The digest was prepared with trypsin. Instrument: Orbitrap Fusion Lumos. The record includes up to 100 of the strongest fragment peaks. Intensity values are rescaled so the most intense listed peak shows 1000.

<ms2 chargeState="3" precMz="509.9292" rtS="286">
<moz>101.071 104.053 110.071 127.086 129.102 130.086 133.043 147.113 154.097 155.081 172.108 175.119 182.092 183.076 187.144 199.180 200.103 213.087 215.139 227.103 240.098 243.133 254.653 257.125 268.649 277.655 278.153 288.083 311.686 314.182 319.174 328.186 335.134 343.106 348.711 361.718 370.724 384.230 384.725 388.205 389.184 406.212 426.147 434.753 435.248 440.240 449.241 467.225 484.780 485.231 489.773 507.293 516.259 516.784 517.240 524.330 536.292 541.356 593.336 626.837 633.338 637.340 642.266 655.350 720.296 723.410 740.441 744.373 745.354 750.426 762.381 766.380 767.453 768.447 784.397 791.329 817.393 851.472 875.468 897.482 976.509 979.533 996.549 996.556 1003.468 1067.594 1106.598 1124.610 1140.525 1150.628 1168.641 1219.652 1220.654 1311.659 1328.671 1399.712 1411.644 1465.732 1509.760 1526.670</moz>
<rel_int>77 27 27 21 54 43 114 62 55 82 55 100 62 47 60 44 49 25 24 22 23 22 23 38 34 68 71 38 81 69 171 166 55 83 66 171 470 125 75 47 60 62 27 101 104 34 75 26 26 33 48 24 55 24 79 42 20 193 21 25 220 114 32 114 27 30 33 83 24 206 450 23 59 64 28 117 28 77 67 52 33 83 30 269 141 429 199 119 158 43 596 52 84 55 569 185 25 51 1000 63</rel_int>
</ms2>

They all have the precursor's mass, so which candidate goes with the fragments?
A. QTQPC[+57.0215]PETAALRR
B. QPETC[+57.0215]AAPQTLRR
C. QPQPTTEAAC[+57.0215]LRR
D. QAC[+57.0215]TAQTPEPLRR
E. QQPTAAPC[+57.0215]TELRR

D, that is, QAC[+57.0215]TAQTPEPLRR. Matched b and y ions: 2 for A, 2 for B, 4 for C, 11 for D and 3 for E.

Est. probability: 99%
Peak annotations: 175.119 y1, 541.356 y4, 767.453 y6, 384.230 y6++, 434.753 y7++, 996.556 y8, 1067.594 y9, 1168.641 y10, 1328.671 y11, 1399.712 y12, 200.103 b2, 524.330 y4-NH3, 750.426 y6-NH3, 851.472 y7-NH3, 979.533 y8-NH3, 489.773 y8-H2O++, 1150.628 y10-H2O, 182.092 b2-H2O, 183.076 b2-NH3, 343.106 b3-NH3, 642.266 b6-H2O, 101.071 a1, 172.108 a2, 593.336 int PEPLR, 133.043 imm(C(cam))